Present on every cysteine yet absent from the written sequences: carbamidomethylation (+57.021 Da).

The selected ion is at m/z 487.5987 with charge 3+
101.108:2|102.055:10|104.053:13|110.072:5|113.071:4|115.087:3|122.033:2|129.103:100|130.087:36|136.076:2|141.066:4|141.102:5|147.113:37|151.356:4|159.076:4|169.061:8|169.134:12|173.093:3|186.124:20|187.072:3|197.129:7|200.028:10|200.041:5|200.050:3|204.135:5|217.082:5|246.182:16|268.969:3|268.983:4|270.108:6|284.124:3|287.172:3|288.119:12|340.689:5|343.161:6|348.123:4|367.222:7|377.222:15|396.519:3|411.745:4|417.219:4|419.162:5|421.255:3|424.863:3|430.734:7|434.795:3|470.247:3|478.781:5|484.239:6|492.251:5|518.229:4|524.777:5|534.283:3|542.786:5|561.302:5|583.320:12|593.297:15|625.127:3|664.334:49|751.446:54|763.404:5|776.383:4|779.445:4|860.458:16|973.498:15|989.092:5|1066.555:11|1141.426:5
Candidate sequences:
#1 EGTGKKPVATDMVK | 0.99
Mods: none
Molecular formula: C62H109N17O21S
Precursor error: +2.6 ppm
Explained intensity: 69%
Backbone bonds with an ion: 10 of 13
Observed mass: 1459.774 Da
Interpreted peaks: 101.108 (immonium K); 102.055 (a1+); 104.053 (immonium M); 129.103 (y1-H2O+); 130.087 (y1-NH3+); 147.113 (y1+); 159.076 (a2+); 169.061 (b2-H2O+); 169.134 (internal PV-CO); 173.093 (internal AT); 186.124 (internal GK); 187.072 (b2+); 197.129 (internal PV); 217.082 (internal TD); 246.182 (y2+); 270.108 (b3-H2O+); 287.172 (internal TGK); 288.119 (b3+); 340.689 (b7-H2O++); 348.123 (internal TDM); 377.222 (y3+); 419.162 (internal ATDM); 430.734 (y8++); 484.239 (internal PVATD); 492.251 (y4+); 542.786 (b11++); 583.320 (b6-H2O+); 593.297 (y5+); 664.334 (y6+); 763.404 (y7+); 779.445 (b8-H2O+); 860.458 (y8+); 1066.555 (b11-H2O+)

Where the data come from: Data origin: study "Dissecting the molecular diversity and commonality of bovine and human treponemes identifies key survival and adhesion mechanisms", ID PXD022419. Sample details: organism: Treponema phagedenis; material: cell pellet. Enzyme: trypsin. These spectra were measured on Q Exactive.